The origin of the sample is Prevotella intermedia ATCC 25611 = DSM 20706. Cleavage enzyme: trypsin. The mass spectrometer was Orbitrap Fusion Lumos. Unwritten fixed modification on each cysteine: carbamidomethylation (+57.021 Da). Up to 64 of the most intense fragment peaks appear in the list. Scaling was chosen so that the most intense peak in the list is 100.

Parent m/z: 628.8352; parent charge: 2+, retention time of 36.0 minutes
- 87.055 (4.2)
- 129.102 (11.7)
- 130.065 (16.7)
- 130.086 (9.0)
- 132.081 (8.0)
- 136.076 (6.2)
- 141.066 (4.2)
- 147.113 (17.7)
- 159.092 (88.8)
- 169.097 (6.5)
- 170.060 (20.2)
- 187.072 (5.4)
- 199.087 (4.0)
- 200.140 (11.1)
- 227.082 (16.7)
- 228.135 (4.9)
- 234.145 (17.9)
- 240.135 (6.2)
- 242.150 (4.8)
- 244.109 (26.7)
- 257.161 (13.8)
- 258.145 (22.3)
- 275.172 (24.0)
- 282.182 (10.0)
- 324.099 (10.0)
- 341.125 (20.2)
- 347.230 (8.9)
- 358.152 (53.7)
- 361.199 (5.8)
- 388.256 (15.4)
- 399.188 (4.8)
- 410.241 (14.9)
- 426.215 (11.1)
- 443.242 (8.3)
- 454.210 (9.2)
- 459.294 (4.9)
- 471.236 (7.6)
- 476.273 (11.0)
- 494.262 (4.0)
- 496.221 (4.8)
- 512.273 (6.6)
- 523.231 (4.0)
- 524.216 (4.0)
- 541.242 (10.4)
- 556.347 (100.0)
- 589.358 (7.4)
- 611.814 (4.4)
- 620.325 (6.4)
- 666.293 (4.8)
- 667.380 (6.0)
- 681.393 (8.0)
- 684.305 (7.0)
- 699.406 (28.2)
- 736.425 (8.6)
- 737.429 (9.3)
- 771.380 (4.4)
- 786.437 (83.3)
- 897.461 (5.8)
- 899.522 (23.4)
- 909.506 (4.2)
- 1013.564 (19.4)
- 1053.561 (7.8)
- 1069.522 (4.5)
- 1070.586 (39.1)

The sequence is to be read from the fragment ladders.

The neutral mass of the precursor (m/z 628.8352, 2+) is 1255.656 Da.

y series, reading in from the C-terminus, initial value water plus a proton (19.018):
y1 147.113: +128.095 = K
y2 275.172: +128.059 = Q
y3 388.256: +113.084 = L/I
y4 459.294: +71.038 = A
y5 556.347: +97.053 = P
y6 699.406: +143.059 = E(+14.02)
y7 786.437: +87.031 = S
y8 899.522: +113.085 = L/I
y9 1013.564: +114.042 = N
y10 1070.586: +57.022 = G
From the end of the y ladder to the whole peptide (MH+): 186.08 = W

The b ladder begins at 1.007 (a proton) and is read from the N-terminus:
b2 244.109: +243.102 = perhaps D + Q, or E + N, or G + W (order unknown)
b3 358.152: +114.043 = N
b4 471.236: +113.084 = L/I

We match the spectrum to WGNLSE[+14.0157]PAIQK, calculated mass 1255.656 Da. Note that the steps do not separate L from I.

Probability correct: 0.90
Peaks accounted for: 147.11: y(1) +K; 275.17: y(2) +Q; 388.26: y(3) +I; 459.29: y(4) +A; 556.35: y(5) +P; 699.41: y(6) +E[+14.0157]; 786.44: y(7) +S; 899.52: y(8) +L; 1013.56: y(9) +N; 1070.59: y(10) +G; 244.11: b(2) +WG; 358.15: b(3) +N; 471.24: b(4) +L; 129.10: y(1)-H2O; 130.09: y(1)-NH3; 257.16: y(2)-H2O; 258.15: y(2)-NH3; 681.39: y(6)-H2O; 1053.56: y(10)-NH3; 341.13: b(3)-NH3; 454.21: b(4)-NH3; 541.24: b(5)-NH3; 684.31: b(6)-NH3; 443.24: a(4); 620.33: parent-NH3++; 169.10: internal-PA; 200.14: internal-NL-CO; 228.14: internal-NL; 242.15: internal-IQ; 282.18: internal-PAI; 399.19: internal-SE[+14.0157]PA; 410.24: internal-PAIQ; 87.06: N immonium; 159.09: W immonium